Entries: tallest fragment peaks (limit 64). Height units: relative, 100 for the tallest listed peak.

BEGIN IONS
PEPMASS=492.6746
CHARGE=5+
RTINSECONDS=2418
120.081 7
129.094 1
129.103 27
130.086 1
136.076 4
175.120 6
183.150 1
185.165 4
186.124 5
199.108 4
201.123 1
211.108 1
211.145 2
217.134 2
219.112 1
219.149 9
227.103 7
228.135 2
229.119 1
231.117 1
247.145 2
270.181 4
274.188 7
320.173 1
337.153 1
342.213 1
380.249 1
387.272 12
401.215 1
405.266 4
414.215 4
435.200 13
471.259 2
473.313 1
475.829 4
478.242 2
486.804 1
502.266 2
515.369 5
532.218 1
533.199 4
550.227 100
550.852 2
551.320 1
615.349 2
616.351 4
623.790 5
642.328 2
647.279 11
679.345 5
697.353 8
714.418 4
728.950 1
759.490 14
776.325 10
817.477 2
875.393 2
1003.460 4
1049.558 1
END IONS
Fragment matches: y1 (175.120); y2 (274.188); y3 (387.272); y4 (515.369); y6 (759.490); y6²⁺ (380.249); y8²⁺ (486.804); y9²⁺ (550.852); y10³⁺ (405.266); y12²⁺ (728.950); b2 (320.173); b3 (435.200); b4 (550.227); b5 (647.279); b6 (776.325); b7 (875.393); b8 (1003.460); b10²⁺ (623.790); b4-H2O (532.218); b4-NH3 (533.199); internal-PE-CO (199.108); internal-EV-CO (201.123); internal-EV-H2O (211.108); internal-PE (227.103); internal-VQ (228.135); internal-EV (229.119); internal-KNV (342.213); internal-VQKD (471.259); internal-PEVQKD (697.353); imm. F (120.081); imm. Y (136.076)
Hits:
#1 RYDDPEVQKDIKNVPFKIVR (near certain, 99%)
Share of listed intensity explained: 72% | Bonds covered: 15 of 19 | Organism: Homo sapiens | Order not fixed by the main ion series: R1-Y2, K9-D10, N13-V14, P15-F16

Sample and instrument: The sample was obtained from Homo sapiens. enzyme=trypsin. Method used for fragmentation: HCD.